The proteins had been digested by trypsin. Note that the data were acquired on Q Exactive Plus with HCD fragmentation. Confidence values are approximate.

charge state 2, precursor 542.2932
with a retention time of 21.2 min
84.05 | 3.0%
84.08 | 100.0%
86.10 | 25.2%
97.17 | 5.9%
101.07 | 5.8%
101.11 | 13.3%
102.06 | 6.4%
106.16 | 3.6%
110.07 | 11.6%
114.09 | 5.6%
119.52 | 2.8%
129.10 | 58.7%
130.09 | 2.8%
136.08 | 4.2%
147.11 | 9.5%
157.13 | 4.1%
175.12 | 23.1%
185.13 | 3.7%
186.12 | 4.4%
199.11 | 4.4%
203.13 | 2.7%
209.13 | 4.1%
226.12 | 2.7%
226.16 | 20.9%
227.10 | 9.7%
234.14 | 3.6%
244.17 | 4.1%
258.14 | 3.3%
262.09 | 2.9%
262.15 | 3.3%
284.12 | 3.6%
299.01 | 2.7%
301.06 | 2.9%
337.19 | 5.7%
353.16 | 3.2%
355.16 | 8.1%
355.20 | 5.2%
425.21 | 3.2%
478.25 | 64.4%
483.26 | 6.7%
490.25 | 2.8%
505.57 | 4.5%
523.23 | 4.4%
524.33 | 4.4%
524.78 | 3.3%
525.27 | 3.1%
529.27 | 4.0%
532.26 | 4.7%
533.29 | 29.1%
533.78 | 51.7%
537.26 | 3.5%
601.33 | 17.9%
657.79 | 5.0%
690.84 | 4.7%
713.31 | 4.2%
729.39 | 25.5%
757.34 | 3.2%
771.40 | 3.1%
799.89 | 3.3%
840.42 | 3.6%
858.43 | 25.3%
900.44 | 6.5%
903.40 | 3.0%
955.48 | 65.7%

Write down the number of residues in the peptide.
Residue count: 10.

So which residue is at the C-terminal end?
It is arginine (R).

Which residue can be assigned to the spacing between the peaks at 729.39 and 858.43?
The gap comes to 129.04. The residue that fits is glutamate (E), residue mass 129.04.

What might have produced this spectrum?
KPEGAPVTER (0.99)

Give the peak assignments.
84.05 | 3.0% imm. E-H2O
84.08 | 100.0% imm. K-NH3
86.10 | 25.2% unassigned
97.17 | 5.9% unassigned
101.07 | 5.8% unassigned
101.11 | 13.3% a1
102.06 | 6.4% imm. E
106.16 | 3.6% unassigned
110.07 | 11.6% unassigned
114.09 | 5.6% unassigned
119.52 | 2.8% unassigned
129.10 | 58.7% unassigned
130.09 | 2.8% unassigned
136.08 | 4.2% unassigned
147.11 | 9.5% unassigned
157.13 | 4.1% unassigned
175.12 | 23.1% y1
185.13 | 3.7% unassigned
186.12 | 4.4% unassigned
199.11 | 4.4% int. PE-CO
203.13 | 2.7% unassigned
209.13 | 4.1% b2-NH3
226.12 | 2.7% int. GAP
226.16 | 20.9% b2
227.10 | 9.7% int. PE
234.14 | 3.6% unassigned
244.17 | 4.1% unassigned
258.14 | 3.3% unassigned
262.09 | 2.9% unassigned
262.15 | 3.3% unassigned
284.12 | 3.6% int. PEG
299.01 | 2.7% unassigned
301.06 | 2.9% unassigned
337.19 | 5.7% b3-H2O
353.16 | 3.2% unassigned
355.16 | 8.1% int. PEGA
355.20 | 5.2% b3
425.21 | 3.2% unassigned
478.25 | 64.4% y9++
483.26 | 6.7% b5
490.25 | 2.8% unassigned
505.57 | 4.5% unassigned
523.23 | 4.4% unassigned
524.33 | 4.4% unassigned
524.78 | 3.3% unassigned
525.27 | 3.1% unassigned
529.27 | 4.0% unassigned
532.26 | 4.7% unassigned
533.29 | 29.1% p-H2O++
533.78 | 51.7% p-NH3++
537.26 | 3.5% unassigned
601.33 | 17.9% y5
657.79 | 5.0% unassigned
690.84 | 4.7% unassigned
713.31 | 4.2% unassigned
729.39 | 25.5% y7
757.34 | 3.2% unassigned
771.40 | 3.1% unassigned
799.89 | 3.3% unassigned
840.42 | 3.6% y8-H2O
858.43 | 25.3% y8
900.44 | 6.5% unassigned
903.40 | 3.0% unassigned
955.48 | 65.7% y9